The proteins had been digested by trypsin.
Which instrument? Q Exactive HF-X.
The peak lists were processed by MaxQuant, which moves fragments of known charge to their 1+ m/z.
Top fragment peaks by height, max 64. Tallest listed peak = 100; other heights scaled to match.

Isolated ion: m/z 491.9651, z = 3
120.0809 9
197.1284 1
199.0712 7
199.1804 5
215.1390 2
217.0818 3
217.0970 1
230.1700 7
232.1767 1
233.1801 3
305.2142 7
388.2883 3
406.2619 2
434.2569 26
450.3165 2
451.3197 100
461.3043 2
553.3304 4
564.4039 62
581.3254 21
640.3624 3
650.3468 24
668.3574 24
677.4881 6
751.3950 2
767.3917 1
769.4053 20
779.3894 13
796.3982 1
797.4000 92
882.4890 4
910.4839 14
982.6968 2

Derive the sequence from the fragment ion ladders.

The neutral mass calculated from the precursor m/z 491.9651 and charge 3+ is 1472.873 Da.

y ions: C-terminus first, starting mass water plus a proton (19.018):
y1 451.3197: +432.3019 = K(+304.21)
y2 564.4039: +113.0842 = L/I
y3 677.4881: +113.0842 = L/I
From the end of the y ladder to the whole peptide (MH+): 796.39 = a gap, not read here

b ions, from the N-terminus, starting at a proton (1.007):
b1 434.2569: +433.2496 = E with the terminal +304.21
b2 581.3254: +147.0685 = F
b3 668.3574: +87.0320 = S
b4 797.4000: +129.0426 = E
b5 910.4839: +113.0839 = L/I
Final b -> MH+ less water: 545.39 = a gap that fits K(+304.21) + L/I (order open)

matched_peptide = [+304.2071]-EFSEIIK[+304.2071]; calculated_mass = 1472.874 Da. These steps cannot tell L from I.

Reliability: 0.99
What each peak is: imm F (120.0809), int SE-H2O (199.0712), int SE (217.0818), whole tag (305.2142), a1 (406.2619), b1 (434.2569), y1 (451.3197), a2 (553.3304), y2 (564.4039), b2 (581.3254), a3 (640.3624), b3-H2O (650.3468), b3 (668.3574), y3 (677.4881), a4 (769.4053), b4-H2O (779.3894), b4 (797.4000), a5 (882.4890), b5 (910.4839)